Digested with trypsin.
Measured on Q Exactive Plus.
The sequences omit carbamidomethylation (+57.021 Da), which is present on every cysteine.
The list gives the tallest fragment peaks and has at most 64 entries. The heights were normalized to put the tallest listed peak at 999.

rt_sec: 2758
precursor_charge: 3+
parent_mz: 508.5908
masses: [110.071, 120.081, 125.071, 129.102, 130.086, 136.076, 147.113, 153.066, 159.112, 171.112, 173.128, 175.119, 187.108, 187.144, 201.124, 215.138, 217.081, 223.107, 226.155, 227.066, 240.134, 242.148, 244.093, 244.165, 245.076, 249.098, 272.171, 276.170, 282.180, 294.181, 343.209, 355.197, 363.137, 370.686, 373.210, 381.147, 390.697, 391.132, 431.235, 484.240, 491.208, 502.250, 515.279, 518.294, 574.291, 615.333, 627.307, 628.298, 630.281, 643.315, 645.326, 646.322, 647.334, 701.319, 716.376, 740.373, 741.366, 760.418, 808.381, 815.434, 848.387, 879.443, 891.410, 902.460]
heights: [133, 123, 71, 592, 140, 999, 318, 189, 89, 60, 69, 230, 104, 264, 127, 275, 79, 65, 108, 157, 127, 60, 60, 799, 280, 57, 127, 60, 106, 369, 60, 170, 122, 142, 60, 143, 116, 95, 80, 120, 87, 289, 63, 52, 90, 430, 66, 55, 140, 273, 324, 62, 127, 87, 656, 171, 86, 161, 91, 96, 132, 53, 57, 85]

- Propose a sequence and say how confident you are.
  - KKDEGSYTLEEPK | firm

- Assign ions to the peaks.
  b2++ 129.102; y1-NH3 130.086; imm(Y) 136.076; y1 147.113; y3++ 187.108; int(TL-CO) 187.144; int(TL) 215.138; int(DE-CO) 217.081; y2-H2O 226.155; int(DE-H2O) 227.066; y2 244.165; int(DE) 245.076; b3-NH3 355.197; y3 373.210; b4-NH3 484.240; y4 502.250; y5 615.333; b6-H2O 627.307; b6-NH3 628.298; b6 645.326; y6 716.376; b7 808.381; y7 879.443; b8-H2O 891.410